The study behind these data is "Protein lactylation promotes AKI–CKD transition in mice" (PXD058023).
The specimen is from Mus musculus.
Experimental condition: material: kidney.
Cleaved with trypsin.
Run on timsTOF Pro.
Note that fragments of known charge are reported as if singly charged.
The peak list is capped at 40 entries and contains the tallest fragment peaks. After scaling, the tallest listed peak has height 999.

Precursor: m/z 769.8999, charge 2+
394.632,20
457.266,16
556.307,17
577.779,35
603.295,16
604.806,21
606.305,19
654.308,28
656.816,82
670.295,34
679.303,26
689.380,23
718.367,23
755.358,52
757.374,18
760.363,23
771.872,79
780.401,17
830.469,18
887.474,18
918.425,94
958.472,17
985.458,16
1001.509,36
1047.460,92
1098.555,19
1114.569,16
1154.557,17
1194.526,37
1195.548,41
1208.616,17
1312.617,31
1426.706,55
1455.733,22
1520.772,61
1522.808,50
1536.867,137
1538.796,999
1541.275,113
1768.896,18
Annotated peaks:
y6 780.401
y8 1154.557
y8++ 577.779
y10 1312.617
y10++ 656.816
p 1538.796
Sequence: LLSAC[Carbamidomethyl]K[hydroxyisobutyryl]ELFSER (30%) / another sequence or form (70%)